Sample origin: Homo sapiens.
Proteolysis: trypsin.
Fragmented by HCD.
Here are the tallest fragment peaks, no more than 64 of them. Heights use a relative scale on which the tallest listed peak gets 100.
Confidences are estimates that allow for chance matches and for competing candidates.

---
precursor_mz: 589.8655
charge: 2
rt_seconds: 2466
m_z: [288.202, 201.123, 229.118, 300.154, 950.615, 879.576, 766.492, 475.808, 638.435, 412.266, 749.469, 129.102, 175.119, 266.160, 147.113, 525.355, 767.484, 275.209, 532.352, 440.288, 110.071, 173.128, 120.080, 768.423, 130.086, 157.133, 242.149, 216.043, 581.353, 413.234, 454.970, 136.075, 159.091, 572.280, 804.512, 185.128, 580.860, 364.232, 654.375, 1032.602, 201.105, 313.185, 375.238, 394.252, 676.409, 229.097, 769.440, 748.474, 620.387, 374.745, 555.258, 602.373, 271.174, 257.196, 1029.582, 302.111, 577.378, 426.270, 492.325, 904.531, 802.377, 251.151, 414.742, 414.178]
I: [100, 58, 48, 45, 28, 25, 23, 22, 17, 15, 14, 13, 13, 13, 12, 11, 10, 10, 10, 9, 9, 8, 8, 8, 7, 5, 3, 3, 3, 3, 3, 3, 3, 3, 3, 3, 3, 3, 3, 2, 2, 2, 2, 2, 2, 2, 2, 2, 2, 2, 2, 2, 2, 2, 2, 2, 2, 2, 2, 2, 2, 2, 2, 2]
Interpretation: DLALQLLHKK, probability 99%
PTMs: none
Chemical formula: C54H95N15O14
Calculated monoisotopic mass: 1177.7183 Da
Backbone bonds with an ion: 9 of 9
Source protein: Apoptosis-enhancing nuclease (AEN, Q8WTP8)
Position in protein: 236-245
Species: Homo sapiens
Neutral mass: 1177.716 Da
Residues whose order the peaks leave open: none
What each peak is:
immonium H	110.071
y1-H2O	129.102
y1-NH3	130.086
y1	147.113
internal LA-CO	157.133
internal LA	185.128
a2	201.123
b2	229.118
internal LQ	242.149
internal LH	251.151
y2-H2O	257.196
internal HK	266.160
y2	275.209
b3	300.154
internal ALQ	313.185
internal LLH	364.232
y6-NH3(2+)	375.238
y3-H2O	394.252
y3	412.266
b4	413.234
internal LALQ	426.270
y7(2+)	440.288
y8(2+)	475.808
internal LLHK	492.325
y4	525.355
y9(2+)	532.352
prec-H2O(2+)	580.860
prec-NH3(2+)	581.353
y5	638.435
b6	654.375
y6	766.492
y7	879.576
b8	904.531
y8	950.615